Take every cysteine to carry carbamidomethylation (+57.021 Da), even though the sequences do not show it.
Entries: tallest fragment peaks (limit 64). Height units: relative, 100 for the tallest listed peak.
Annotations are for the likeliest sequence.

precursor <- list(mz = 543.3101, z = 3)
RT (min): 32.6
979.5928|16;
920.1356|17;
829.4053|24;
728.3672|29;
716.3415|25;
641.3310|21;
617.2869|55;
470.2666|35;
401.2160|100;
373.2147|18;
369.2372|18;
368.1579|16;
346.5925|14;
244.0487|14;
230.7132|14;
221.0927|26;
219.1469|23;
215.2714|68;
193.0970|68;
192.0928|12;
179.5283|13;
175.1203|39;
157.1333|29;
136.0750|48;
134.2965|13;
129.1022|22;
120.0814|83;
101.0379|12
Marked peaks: 175.12 y1 +R, 373.21 y3 +PT, 470.27 y4 +P, 641.33 y6 +GN, 728.37 y7 +S, 829.41 y8 +T, 157.13 a2, 136.08 imm. Y
Peptide call: AIKPYLITSGNPPTR
Conf.: probable, 90%
Other possibilities: nothing close
Modifications: none; Precursor error: -0.5 ppm; Protein match: succinate dehydrogenase (sdhB, A0A2I7WC94); Species: Mycobacterium tuberculosis; Neutral mass: 1626.908 Da

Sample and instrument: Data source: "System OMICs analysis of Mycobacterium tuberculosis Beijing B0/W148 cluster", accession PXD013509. Species sampled: Mycobacterium tuberculosis. Sample details: material: cells; medium: Middlebrook 7H9 with OADC; extract: whole-cell lysate, in-gel trypsin digest. Cleavage enzyme: trypsin. The experiment used Q Exactive as its mass spectrometer.